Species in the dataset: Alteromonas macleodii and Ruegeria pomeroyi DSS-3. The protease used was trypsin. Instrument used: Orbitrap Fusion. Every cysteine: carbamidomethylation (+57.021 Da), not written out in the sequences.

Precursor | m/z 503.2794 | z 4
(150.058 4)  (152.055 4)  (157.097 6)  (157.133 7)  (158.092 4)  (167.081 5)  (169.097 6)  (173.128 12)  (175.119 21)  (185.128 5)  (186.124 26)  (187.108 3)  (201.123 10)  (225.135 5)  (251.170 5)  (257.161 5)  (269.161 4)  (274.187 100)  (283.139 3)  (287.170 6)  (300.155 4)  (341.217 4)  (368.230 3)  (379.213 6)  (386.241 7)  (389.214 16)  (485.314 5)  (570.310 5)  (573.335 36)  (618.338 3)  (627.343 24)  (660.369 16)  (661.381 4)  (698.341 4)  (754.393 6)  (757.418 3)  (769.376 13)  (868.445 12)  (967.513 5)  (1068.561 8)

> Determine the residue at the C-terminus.
Arginine (R).

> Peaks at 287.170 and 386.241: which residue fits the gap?
The match is valine (V): gap 99.071, residue mass 99.068.

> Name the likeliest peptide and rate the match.
GKTVVAQMRPANPSALDVR
Match probability: 0.99

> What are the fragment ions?
* 274.187 = y2
* 573.335 = y5
* 186.124 = b2
* 627.343 = b12^2
* 175.119 = y1
* 389.214 = y3
* 660.369 = y6
* 173.128 = internal TV-28
* 201.123 = internal TV
* 386.241 = b4
* 157.133 = internal AL-28
* 169.097 = b2-17
* 287.170 = b3
* 754.393 = y14-18^2
* 379.213 = y7^2
* 257.161 = y2-17
* 185.128 = internal AL
* 158.092 = y1-17
* 269.161 = b3-18
* 300.155 = internal ALD
* 757.418 = y7
* 368.230 = b4-18
* 618.338 = b12-18^2
* 283.139 = internal PAN